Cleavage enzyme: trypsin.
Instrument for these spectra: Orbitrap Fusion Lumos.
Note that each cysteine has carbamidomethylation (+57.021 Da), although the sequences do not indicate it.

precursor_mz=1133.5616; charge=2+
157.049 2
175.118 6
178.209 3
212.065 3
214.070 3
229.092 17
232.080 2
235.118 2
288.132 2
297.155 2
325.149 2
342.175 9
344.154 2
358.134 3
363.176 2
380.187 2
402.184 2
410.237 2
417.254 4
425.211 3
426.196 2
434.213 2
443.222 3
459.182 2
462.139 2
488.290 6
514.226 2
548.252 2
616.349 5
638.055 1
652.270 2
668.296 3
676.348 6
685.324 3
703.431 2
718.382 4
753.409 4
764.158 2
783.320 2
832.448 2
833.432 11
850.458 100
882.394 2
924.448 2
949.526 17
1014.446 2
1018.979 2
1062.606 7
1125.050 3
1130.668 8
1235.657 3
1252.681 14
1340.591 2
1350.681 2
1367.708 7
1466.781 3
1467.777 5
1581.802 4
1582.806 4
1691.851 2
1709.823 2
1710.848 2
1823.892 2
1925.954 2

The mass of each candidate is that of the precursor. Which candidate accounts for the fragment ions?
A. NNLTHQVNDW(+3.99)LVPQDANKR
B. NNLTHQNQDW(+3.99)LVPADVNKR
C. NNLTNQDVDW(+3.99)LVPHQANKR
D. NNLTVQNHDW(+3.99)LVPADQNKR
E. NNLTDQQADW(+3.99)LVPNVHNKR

Candidate C: NNLTNQDVDW(+3.99)LVPHQANKR.

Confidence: good, 90%
Fragment ions:
175.118 y1
212.065 b2-17
229.092 b2
235.118 PH internal
325.149 b3-17
342.175 b3
344.154 TNQ internal
358.134 NQD internal
363.176 PHQ internal
417.254 y3
425.211 b4-18
426.196 b4-17
434.213 PHQA internal
443.222 b4
459.182 TNQD internal
488.290 y4
548.252 PHQAN internal
616.349 y5
668.296 b6-17
676.348 PHQANK internal
685.324 b6
753.409 y6
783.320 b7-17
833.432 y7-17
850.458 y7
882.394 b8-17
949.526 y8
1014.446 b9
1062.606 y9
1125.050 p-17^2+
1235.657 y10-17
1252.681 y10
1350.681 y11-17
1367.708 y11
1466.781 y12
1467.777 y12 isotope
1581.802 y13
1582.806 y13 isotope
1691.851 y14-18
1823.892 y15